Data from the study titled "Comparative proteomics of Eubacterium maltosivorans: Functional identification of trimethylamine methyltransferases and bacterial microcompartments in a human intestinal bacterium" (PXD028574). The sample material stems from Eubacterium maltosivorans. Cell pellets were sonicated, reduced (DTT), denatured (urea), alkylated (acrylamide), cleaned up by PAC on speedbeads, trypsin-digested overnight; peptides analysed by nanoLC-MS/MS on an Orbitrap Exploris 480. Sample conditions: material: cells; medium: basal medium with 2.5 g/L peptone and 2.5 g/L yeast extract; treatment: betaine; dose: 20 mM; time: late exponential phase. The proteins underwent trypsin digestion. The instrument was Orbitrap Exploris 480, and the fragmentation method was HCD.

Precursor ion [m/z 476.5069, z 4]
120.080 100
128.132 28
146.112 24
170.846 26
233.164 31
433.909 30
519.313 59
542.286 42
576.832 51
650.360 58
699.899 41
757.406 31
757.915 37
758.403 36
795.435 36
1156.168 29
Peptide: LFEDVFDGKVPERVPR
P(correct): 0.90
Lower-ranked matches: none found
PTMs: none
Theoretical neutral mass: 1901.9999 Da
Matched intensity: 66%
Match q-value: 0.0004
Taxon: Eubacterium maltosivorans
Stretches of unproven order: L1-E3, G8-R16
What each peak is: 519.313 -> y9^2 | 576.832 -> y10^2 | 650.360 -> y11^2 | 433.909 -> y11^3 | 699.899 -> y12^2 | 757.406 -> y13^2 | 233.164 -> a2 | 120.080 -> imm F | 757.915 -> y13^2 13C